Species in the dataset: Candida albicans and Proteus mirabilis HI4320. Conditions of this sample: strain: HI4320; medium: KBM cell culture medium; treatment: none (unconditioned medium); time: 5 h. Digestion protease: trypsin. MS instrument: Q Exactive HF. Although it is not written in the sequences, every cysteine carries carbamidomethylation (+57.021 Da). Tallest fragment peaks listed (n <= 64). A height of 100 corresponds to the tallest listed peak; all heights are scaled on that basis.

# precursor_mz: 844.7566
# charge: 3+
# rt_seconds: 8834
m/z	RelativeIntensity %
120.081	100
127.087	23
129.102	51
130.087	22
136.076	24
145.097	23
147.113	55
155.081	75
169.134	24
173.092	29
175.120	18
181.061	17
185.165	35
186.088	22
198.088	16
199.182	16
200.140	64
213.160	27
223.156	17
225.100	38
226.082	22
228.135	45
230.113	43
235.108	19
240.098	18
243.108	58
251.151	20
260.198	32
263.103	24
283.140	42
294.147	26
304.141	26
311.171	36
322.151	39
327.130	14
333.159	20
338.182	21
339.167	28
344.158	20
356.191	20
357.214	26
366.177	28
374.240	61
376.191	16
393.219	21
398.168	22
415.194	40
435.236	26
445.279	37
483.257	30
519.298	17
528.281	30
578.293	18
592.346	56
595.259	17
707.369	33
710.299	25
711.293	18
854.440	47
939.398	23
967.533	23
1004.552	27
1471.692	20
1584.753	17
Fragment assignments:
imm. F: 120.081
y1-H2O: 129.102
y1-NH3: 130.087
a2: 145.097
y1: 147.113
b2-H2O: 155.081
b2: 173.092
IV-CO internal: 185.165
AN internal: 186.088
NI-CO internal: 200.140
IV internal: 213.160
HL-CO internal: 223.156
SH internal: 225.100
NI internal: 228.135
TQ internal: 230.113
FD-CO internal: 235.108
QN internal: 243.108
HL internal: 251.151
y2: 260.198
FD internal: 263.103
b3-H2O: 283.140
PSH-H2O internal: 304.141
PSH internal: 322.151
FAN internal: 333.159
SHL internal: 338.182
TQN internal: 344.158
QNI internal: 356.191
y3-NH3: 357.214
y3: 374.240
b4-NH3: 398.168
b4: 415.194
PSHL internal: 435.236
y4: 445.279
b5: 528.281
y5: 592.346
y6: 707.369
PSHLCD internal: 710.299
y7: 854.440
y8: 967.533
y12: 1471.692
Putative peptide: ATQNIVPSHLCDTQLFDFANIK (0.99)
PTMs: only the fixed ones | Precursor mass error: +0.0 ppm | Matched intensity: 74% | Bonds covered: 12 of 21 | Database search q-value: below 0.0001 | Protein: tRNA-cytidine(32) 2-sulfurtransferase (ttcA, B4EWJ3) | Location: 240-261 | Organism: Proteus mirabilis | Observed mass: 2531.248 Da | Stretches of unproven order: A1-T2, Q3-N4, V6-L10, C11-Q14